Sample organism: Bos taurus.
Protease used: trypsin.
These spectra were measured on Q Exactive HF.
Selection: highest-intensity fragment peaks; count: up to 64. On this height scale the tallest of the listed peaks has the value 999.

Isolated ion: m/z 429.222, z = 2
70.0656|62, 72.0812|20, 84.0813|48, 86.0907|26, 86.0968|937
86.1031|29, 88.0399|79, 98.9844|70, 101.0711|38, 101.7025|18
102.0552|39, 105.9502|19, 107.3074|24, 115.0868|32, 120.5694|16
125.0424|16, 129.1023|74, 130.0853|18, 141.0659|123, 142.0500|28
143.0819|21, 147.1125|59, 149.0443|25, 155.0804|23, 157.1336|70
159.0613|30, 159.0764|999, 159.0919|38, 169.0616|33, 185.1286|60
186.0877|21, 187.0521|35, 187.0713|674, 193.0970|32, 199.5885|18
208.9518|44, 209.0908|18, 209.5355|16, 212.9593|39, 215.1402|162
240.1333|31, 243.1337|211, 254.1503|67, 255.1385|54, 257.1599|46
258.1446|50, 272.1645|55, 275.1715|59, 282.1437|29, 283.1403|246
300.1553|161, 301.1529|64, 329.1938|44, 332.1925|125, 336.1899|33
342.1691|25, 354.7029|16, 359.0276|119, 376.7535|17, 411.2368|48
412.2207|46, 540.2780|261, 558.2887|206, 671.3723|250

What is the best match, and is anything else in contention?
DALEPGQK 98%

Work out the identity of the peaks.
159.0764 [a2] | 86.0968 [L/I immonium] | 187.0713 [b2] | 540.2780 [y5-H2O] | 671.3723 [y6] | 283.1403 [internal PGQ] | 243.1337 [internal LE] | 558.2887 [y5] | 215.1402 [internal LE-CO] | 300.1553 [b3] | 332.1925 [y3] | 88.0399 [a1] | 129.1023 [y1-H2O] | 157.1336 [internal AL-CO] | 70.0656 [P immonium] | 185.1286 [internal AL] | 275.1715 [y2] | 147.1125 [y1] | 258.1446 [y2-NH3] | 411.2368 [y4-H2O] | 84.0813 [K-NH3 immonium] | 412.2207 [y4-NH3] | 257.1599 [y2-H2O] | 102.0552 [E immonium] | 101.0711 [Q immonium] | 169.0616 [b2-H2O] | 336.1899 [y6(2+)] | 282.1437 [b3-H2O] | 155.0804 [internal PG] | 186.0877 [internal GQ] | 130.0853 [y1-NH3]

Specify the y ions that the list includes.
y1, y2, y3, y5 and y6.

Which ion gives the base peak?
m/z 159.0764 is identified as a2, representing the first 2 residues (DA), charge 1+, minus CO.

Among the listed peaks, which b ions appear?
b2 and b3.